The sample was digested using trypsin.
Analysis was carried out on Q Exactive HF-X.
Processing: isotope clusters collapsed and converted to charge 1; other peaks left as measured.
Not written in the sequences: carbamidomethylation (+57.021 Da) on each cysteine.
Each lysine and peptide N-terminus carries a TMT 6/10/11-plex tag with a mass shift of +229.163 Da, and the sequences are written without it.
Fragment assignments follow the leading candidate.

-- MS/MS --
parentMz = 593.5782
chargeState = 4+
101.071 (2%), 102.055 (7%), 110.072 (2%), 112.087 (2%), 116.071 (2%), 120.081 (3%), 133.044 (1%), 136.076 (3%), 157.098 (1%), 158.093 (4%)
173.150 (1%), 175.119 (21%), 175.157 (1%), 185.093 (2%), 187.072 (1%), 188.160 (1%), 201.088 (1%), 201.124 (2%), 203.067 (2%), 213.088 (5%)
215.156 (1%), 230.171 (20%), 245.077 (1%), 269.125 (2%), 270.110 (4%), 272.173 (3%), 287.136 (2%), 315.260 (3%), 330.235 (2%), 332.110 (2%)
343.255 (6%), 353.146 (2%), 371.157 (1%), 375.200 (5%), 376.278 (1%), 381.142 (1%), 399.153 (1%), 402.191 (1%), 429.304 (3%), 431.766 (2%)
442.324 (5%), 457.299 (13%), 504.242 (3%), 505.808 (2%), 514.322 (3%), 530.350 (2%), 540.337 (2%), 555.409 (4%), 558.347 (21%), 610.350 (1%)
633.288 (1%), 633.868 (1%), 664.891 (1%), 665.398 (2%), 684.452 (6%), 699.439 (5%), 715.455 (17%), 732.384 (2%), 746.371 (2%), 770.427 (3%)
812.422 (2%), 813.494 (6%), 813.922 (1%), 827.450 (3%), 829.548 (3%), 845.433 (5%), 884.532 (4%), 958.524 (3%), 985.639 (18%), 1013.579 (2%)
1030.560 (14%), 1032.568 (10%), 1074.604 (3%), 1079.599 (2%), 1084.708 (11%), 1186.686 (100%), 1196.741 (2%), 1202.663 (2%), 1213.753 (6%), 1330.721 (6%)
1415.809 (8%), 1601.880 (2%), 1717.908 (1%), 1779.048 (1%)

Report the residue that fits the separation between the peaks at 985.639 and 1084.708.
For a gap of 99.069, the match is valine (V), with residue mass 99.068.

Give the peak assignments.
y1+ (175.12); y5+ (829.55); y7+ (985.64); y8+ (1084.71); y9+ (1213.75); y10++ (664.89); y11+ (1415.81); y13+ (1601.88); b2+ (457.30); b3+ (558.35); b5+ (770.43); b6+ (827.45); y1-NH3+ (158.09); y4-NH3+ (699.44); b3-H2O+ (540.34); a1+ (330.24); a2+ (429.30); a3+ (530.35); PDG internal (270.11); ESD internal (332.11); TPDG internal (371.16); PDGE internal (399.15); Imm-Q (101.07); Imm-E (102.06); Imm-R-NH3 (112.09); whole tag (230.17); y10++ M+1 (665.40)

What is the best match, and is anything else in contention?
{"QVTPDGESDEVGVIPSKR": "99%"}

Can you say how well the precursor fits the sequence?
The expected m/z is 593.5772, making the error +1.7 ppm.